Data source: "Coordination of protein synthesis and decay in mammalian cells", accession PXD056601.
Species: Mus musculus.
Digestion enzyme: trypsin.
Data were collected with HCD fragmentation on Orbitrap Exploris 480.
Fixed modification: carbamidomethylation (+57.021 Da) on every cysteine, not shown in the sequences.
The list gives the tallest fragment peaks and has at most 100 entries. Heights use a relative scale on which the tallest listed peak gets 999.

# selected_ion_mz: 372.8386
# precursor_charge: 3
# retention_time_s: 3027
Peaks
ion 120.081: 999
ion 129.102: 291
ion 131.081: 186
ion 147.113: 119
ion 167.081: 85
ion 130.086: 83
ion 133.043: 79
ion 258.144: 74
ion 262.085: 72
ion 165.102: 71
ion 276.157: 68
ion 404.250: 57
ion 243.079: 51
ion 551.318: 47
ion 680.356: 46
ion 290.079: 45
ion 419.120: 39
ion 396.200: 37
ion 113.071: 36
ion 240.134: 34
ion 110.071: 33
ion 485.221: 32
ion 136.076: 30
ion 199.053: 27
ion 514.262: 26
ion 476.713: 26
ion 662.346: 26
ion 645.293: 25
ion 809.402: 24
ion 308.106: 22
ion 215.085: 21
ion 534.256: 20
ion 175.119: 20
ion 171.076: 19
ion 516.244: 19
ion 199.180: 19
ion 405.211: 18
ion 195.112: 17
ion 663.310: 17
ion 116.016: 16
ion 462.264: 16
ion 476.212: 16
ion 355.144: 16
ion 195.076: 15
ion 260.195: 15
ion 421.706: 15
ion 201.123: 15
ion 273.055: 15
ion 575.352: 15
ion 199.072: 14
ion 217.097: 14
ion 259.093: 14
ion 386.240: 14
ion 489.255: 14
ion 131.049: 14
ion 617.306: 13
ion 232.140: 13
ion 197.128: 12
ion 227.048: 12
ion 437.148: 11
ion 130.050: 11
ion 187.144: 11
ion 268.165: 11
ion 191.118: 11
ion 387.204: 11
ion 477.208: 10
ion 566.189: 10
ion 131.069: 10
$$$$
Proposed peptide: FCEEFKEK
Match confidence: confident
Formula: C50H73N11O16S; Calculated monoisotopic mass: 1115.4957 Da; Matched intensity: 68%; Cleavages seen: 7 of 7; Protein match: Exportin-5 (Xpo5, Q924C1); Protein positions: 36-43; Taxon: Mus musculus
Fragment ions:
mz,ion
147.11,y(1) +K
276.16,y(2) +E
404.25,y(3) +K
551.32,y(4) +F
680.36,y(5) +E
809.40,y(6) +E
485.22,y(7)++ +C
308.11,b(2) +FC
437.15,b(3) +E
566.19,b(4) +E
129.10,y(1)-H2O
130.09,y(1)-NH3
258.14,y(2)-H2O
386.24,y(3)-H2O
662.35,y(5)-H2O
396.20,y(6)-H2O++
476.21,y(7)-H2O++
259.09,int. EE
262.09,int. CE-CO
290.08,int. CE
387.20,int. EFK-H2O
405.21,int. EFK
419.12,int. CEE
534.26,int. EEFK
120.08,Imm-F
133.04,Imm-C(cam)